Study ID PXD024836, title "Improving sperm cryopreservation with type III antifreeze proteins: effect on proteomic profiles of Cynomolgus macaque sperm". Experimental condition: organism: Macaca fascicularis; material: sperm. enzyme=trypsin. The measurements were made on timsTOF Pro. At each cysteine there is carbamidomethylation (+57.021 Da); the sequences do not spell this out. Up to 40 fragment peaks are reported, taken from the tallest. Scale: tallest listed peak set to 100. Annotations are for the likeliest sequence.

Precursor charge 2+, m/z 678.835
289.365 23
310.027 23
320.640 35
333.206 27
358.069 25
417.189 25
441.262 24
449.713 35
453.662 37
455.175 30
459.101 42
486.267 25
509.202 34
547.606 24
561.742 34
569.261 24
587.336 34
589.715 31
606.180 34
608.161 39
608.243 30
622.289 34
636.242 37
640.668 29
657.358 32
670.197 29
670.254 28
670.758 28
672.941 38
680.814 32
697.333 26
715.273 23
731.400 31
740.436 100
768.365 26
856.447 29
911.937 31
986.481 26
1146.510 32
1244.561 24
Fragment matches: 697.333 (y5), 768.365 (y6), 1146.510 (y9), 622.289 (y10++)
Candidate: LPSYQAVEYMR - possible, 50% or anything else - possible, 50%
Measured neutral mass: 1355.655 Da